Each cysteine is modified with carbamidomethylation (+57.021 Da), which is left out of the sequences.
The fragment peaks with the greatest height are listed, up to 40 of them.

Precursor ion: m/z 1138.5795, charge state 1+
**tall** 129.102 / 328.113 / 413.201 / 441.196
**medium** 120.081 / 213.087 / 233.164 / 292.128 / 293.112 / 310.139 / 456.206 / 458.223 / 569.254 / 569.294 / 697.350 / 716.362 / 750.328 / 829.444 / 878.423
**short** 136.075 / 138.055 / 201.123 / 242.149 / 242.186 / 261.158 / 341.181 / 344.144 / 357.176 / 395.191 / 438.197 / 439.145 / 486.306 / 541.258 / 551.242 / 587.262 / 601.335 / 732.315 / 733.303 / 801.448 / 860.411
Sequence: FLKPDDIQY, probability 99%
Theoretical neutral mass: 1137.5706 Da; Intensity explained: 61%; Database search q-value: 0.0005
What each peak is: 120.081: immonium F; 136.075: immonium Y; 233.164: a2; 261.158: b2; 292.128: y2-H2O; 310.139: y2; 328.113: int PDD; 341.181: int KPD; 344.144: int DDI; 357.176: int DIQ; 441.196: int PDDI; 456.206: int KPDD; 486.306: b4; 569.254: int PDDIQ; 601.335: b5; 716.362: b6; 732.315: y6-H2O; 733.303: y6-NH3; 750.328: y6; 801.448: a7; 829.444: b7; 860.411: y7-H2O; 878.423: y7

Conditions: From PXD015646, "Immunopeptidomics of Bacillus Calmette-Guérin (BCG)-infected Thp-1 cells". Experimental condition: organism: Homo sapiens infected with Mycobacterium bovis BCG; strain: THP-1; material: macrophage-like cells (PMA-differentiated); treatment: infection with BCG-GFP; extract: HLA class I-bound peptides (W6/32 immunoprecipitation); fraction: pooled even HPLC fractions. The experiment did not involve protease digestion of the sample. Instrument: Orbitrap Fusion Lumos.